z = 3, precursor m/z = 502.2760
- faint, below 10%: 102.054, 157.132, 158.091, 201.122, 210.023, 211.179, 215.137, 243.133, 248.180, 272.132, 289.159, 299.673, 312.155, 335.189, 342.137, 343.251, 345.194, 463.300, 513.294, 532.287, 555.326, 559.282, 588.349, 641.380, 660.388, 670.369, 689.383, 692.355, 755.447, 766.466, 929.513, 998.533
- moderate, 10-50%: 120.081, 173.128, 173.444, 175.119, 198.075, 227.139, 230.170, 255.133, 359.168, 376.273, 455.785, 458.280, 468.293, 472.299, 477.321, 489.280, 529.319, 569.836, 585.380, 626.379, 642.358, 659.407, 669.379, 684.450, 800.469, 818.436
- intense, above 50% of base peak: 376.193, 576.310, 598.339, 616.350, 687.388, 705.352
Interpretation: (tmt)-DIASALESISNR - 0.99
Modified residues: a TMT 6/10/11-plex tag on the N-terminus
Calculated monoisotopic mass: 1503.8096 Da
Error: -2.3 ppm
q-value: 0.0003
Order not fixed by the main ion series: none
Matched peaks: 175.119 y1; 289.159 y2; 376.193 y3; 489.280 y4; 576.310 y5; 705.352 y6; 818.436 y7; 345.194 b1; 458.280 b2; 529.319 b3; 616.350 b4; 687.388 b5; 800.469 b6; 929.513 b7; 158.091 y1-NH3; 272.132 y2-NH3; 359.168 y3-NH3; 559.282 y5-NH3; 598.339 b4-H2O; 669.379 b5-H2O; 998.533 b8-H2O; 173.128 int SI-CO; 201.122 int SI; 215.137 int LE-CO; 243.133 int LE; 102.054 imm. E; 230.170 cleaved tag

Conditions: The sample under study is from Arabidopsis thaliana. Experimental condition: material: seedling. The proteins underwent trypsin digestion. Acquisition: HCD on Q Exactive.